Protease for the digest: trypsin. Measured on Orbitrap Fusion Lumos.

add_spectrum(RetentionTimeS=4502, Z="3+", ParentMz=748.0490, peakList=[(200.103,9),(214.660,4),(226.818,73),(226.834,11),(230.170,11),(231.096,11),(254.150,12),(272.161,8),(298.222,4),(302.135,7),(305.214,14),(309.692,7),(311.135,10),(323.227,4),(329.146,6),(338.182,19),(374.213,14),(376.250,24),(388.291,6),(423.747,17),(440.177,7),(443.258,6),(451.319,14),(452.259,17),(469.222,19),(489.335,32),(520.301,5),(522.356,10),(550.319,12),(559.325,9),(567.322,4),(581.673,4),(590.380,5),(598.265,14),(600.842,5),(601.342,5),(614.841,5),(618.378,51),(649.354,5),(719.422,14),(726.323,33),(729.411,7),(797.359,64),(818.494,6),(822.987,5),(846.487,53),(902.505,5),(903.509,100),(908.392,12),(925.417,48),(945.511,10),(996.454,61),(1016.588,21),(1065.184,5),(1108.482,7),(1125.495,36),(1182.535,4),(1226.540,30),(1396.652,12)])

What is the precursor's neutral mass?
2241.125 Da, i.e. (m/z − 1.00728) × 3.

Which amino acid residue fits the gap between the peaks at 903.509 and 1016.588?
The step is 113.079; leucine or isoleucine (L/I) has residue mass 113.084 and matches it.

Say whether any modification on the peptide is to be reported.
Yes, list a TMTpro tag on the N-terminus.

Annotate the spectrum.
338.182	y2 +YR
469.222	y3 +M
598.265	y4 +E
726.323	y5 +Q
797.359	y6 +A
925.417	y7 +Q
996.454	y8 +A
1125.495	y9 +E
1226.540	y10 +T
1396.652	y12 +GL
376.250	b1 +[TMTpro]-A
489.335	b2 +L
618.378	b3 +E
846.487	b5 +EV
903.509	b6 +G
1016.588	b7 +L
908.392	y7-17
729.411	b4-18
590.380	a3
818.494	a5
200.103	AQ internal
231.096	TE internal
254.150	GLT-18 internal
272.161	GLT internal
302.135	TEA internal
311.135	EAQ-18 internal
329.146	EAQ internal
305.214	tag ion

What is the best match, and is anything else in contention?
[TMTpro]-ALEEVGLTEAQAQEMYR
Est. probability: 99%

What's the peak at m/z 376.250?
Peak m/z 376.250 -> b1: the first residue (A), charge 1+.